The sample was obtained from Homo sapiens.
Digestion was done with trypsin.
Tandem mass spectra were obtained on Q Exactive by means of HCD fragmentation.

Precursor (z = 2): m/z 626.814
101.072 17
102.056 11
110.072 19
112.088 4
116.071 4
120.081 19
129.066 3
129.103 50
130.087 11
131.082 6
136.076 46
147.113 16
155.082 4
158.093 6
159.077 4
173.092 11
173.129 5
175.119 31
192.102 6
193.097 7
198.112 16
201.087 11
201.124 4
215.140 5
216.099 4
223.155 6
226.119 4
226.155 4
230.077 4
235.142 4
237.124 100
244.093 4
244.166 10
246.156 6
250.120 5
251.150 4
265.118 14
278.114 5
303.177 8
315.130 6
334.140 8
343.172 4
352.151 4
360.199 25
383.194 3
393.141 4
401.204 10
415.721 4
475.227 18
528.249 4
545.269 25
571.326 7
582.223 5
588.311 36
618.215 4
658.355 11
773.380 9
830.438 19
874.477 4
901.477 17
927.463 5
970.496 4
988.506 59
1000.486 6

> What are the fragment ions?
112.088 imm(R-17), 131.082 int. SA-28, 136.076 imm(Y), 158.093 y1-17, 159.077 int. SA, 175.119 y1, 230.077 int. DN, 237.124 a2, 246.156 y2, 265.118 b2, 334.140 b3-18, 343.172 y3-17, 352.151 b3, 360.199 y3, 383.194 int. SAK[+114.0317]-18, 401.204 int. SAK[+114.0317], 415.721 y6^2, 475.227 y4, 588.311 y5, 830.438 y6, 901.477 y7, 970.496 y8-18, 988.506 y8

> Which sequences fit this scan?
TYSAK[+114.0317]LDNAR, probability 90%

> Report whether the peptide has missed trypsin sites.
Zero missed sites.

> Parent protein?
Prelamin-A/C (LMNA, P02545), residues 266 to 275.